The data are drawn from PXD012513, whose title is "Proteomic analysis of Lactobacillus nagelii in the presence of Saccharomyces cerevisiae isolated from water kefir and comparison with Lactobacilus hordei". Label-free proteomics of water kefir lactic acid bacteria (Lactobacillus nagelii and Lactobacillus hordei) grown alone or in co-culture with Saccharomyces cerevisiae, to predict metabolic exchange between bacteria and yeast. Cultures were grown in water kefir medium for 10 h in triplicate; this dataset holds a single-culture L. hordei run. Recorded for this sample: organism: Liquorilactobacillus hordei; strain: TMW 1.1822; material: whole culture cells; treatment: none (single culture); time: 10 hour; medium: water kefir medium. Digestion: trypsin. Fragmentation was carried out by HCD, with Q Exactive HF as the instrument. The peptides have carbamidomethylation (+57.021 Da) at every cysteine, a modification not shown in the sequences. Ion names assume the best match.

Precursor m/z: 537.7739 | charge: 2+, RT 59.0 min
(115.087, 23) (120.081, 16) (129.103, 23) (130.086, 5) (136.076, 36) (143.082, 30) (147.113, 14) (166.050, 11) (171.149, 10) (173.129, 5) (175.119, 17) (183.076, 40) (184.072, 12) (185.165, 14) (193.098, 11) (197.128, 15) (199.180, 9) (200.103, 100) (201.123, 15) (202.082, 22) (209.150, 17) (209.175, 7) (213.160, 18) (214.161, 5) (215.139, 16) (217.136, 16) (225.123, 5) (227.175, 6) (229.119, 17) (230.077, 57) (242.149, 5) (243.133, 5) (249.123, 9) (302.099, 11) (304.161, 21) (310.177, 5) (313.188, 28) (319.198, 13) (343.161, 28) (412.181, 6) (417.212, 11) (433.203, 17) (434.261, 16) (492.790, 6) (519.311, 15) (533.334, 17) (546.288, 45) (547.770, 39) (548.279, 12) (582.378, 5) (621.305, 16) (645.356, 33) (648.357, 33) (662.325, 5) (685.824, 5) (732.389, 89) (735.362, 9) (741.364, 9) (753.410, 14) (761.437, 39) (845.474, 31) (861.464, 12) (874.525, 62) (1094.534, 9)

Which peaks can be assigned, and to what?
y(1) +R (175.119) | y(2) +E (304.161) | y(3) +E (433.203) | y(4) +I (546.288) | y(5) +V (645.356) | y(6) +S (732.389) | y(7) +L (845.474) | b(2) +ND (230.077) | b(3) +L (343.161) | b(4)-18 (412.181) | a(2) (202.082)

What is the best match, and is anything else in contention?
NDLSVIEER
Assignment confidence: confident
Apparently also in the isolation window: AQLIETVATK/2 at m/z 537.31, with y(1) (147.113) | b(2) (200.103) | b(3) (313.188) | y(3) (319.198) | y(5) (519.311) | y(6) (648.357) | y(7) (761.437) | y(8) (874.525)